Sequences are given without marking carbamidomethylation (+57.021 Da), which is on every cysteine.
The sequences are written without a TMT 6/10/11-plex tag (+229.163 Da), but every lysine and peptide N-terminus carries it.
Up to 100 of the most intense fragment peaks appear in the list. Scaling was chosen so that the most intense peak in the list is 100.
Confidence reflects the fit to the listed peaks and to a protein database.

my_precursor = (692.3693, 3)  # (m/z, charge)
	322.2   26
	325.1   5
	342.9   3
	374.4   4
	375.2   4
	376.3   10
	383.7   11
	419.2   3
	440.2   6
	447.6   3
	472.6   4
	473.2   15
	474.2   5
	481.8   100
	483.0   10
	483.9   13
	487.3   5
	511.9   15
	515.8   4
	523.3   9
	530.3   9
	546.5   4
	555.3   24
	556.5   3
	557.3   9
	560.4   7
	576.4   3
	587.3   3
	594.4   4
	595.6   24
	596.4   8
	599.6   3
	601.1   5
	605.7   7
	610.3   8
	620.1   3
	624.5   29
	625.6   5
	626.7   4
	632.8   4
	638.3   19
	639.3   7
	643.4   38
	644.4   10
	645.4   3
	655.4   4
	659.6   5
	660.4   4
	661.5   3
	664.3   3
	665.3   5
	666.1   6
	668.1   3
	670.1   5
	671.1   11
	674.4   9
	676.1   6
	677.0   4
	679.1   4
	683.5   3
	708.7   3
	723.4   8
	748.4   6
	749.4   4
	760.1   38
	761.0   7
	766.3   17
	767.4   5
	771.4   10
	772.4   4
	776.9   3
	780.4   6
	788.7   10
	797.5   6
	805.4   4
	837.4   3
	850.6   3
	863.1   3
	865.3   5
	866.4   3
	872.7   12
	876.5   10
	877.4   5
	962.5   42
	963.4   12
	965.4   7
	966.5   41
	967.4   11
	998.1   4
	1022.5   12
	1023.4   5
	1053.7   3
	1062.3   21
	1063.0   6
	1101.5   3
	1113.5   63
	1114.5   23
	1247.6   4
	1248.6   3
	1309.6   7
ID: PGPELGGEFPVQDM[Oxidation]K, secure, 99%
Mods: oxidation on M14
Molecular formula: C87[13C]8H149N19[15N]2O28S
Precursor error: +2.4 ppm
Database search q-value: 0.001
Protein: MAP kinase-activating death domain protein (Madd, Q80U28)
Residues: 1534-1548
Measured neutral mass: 2074.086 Da
Fragment ions:
mz,ion
376.3,y_1
383.7,y_4 2+
419.2,b_7 2+
481.8,y_6 2+
483.9,b_8 2+
523.3,y_2
555.3,y_7 2+
557.3,b_9 2+
610.3,b_4
638.3,y_3
723.4,b_5
766.3,y_4
767.4,y_4 13C
780.4,b_6
837.4,b_7
865.3,y_5
866.4,y_5 13C
962.5,y_6
963.4,y_6 13C
966.5,b_8
967.4,b_8 13C
1113.5,b_9
1114.5,b_9 13C
1309.6,b_11

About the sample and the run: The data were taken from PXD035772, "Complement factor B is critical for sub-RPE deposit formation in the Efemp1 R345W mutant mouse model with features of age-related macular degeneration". Organism: Mus musculus. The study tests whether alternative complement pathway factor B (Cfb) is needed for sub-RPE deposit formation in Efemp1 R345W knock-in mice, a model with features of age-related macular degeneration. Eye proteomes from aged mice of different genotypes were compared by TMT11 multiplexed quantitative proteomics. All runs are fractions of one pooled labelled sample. The digestion used trypsin. Note that the data were acquired on Orbitrap Fusion Lumos with CID fragmentation. Fragment masses are of low resolution, good to about 0.5 m/z.